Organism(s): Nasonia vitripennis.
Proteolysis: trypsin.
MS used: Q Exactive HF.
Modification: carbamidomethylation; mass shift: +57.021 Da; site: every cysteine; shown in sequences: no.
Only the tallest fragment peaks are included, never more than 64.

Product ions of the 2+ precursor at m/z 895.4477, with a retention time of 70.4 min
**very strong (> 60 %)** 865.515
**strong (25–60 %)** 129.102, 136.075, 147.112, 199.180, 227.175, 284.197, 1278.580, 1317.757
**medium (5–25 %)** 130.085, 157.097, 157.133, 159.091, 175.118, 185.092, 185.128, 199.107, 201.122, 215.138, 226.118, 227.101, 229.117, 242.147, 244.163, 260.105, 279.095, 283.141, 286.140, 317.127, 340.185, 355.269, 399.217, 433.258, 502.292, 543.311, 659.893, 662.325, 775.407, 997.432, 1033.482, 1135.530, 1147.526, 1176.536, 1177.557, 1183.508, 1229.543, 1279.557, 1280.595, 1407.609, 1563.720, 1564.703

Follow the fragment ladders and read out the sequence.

With a charge of 2+, the precursor at m/z 895.4477 amounts to 1788.881 Da as a neutral molecule.

y ions read from the C-terminal end; the starting point is water plus a proton (19.018):
y1 147.112: +128.094 = K
y ion 502.292: +355.180 = a gap of unknown composition
y ion 662.325: +160.033 = C(+57.02)
y ion 775.407: +113.082 = L/I
y ion 1033.482: +258.075 = a mass that would fit E + E
y ion 1147.526: +114.044 = N
y ion 1278.580: +131.054 = M
y ion 1407.609: +129.029 = E
From the last y ion up to MH+: 382.28 = a gap of unknown composition

Starting from a proton (1.007), the b series reads from the N-terminus:
b2 227.175: +226.168 = a mass that would fit L/I + L/I
b3 284.197: +57.022 = G

From b 284.197, y 1407.609 and the neutral mass: 99.09 = V

Partial sequence: {226.168}GVEMN{258.075}LC{355.180}K. Leu and Ile weigh the same, so both are written L.

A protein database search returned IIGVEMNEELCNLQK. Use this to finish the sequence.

- II: calculated 226.168, observed 226.168
- EE: calculated 258.085, observed 258.075
- NLQ: calculated 355.186, observed 355.180
The whole peptide comes to 1788.875 Da, against 1788.881 measured.

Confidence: 99%
Marked peaks:
ion	m/z
y1-H2O	129.102
a2	199.180
b3	284.197
y10	1278.580
b2	227.175
y1	147.112
y9	1147.526
y11	1407.609
y13	1563.720
y6	775.407
y5	662.325
y8	1033.482
y1-NH3	130.085
internal GVE	286.140
y4	502.292